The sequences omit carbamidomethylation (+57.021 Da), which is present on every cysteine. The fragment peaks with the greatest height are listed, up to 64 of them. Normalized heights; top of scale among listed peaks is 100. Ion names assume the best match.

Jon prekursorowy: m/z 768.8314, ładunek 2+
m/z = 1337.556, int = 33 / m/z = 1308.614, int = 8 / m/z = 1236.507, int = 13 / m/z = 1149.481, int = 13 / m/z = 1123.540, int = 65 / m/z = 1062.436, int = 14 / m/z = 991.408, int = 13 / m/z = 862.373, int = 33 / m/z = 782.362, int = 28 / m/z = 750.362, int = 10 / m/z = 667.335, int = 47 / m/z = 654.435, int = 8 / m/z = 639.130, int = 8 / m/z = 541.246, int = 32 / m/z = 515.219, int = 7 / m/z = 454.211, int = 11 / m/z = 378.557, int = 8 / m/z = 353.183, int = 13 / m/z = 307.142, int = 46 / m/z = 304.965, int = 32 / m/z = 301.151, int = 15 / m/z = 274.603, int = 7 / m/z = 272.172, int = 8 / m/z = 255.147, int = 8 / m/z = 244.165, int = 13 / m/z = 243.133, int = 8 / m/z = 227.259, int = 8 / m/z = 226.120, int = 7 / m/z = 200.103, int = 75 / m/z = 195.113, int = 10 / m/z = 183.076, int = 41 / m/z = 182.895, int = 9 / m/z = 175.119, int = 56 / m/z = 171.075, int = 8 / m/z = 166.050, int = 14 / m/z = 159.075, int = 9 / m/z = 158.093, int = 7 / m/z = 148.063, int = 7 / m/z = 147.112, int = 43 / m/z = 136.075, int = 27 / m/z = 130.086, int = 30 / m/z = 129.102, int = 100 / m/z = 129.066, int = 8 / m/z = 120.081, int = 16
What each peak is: 129.102 is y1-H2O+ | 200.103 is b2+ | 307.142 is y2+ | 147.112 is y1+ | 183.076 is b2-NH3+ | 862.373 is y7+ | 1337.556 is y12+ | 541.246 is y4+ | 130.086 is y1-NH3+ | 120.081 is imm(F) | 301.151 is b3+ | 1062.436 is y9+ | 1236.507 is y11+ | 991.408 is y8+ | 1149.481 is y10+ | 454.211 is y3+ | 159.075 is int SA
Candidate peptides:
1. AQTSSAESSFSFCK	0.99
Chemical formula: C64H97N17O25S
Calculated monoisotopic mass: 1535.6562 Da
Organism: Mus musculus
Stretches of unproven order: A1-Q2, S8-F10

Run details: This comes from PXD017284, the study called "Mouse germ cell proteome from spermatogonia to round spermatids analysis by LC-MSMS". Source organism: Mus musculus. The sample: material: male germ cells; fraction: fraction 2. The digestion used trypsin. Fragmentation: HCD; instrument: Q Exactive HF.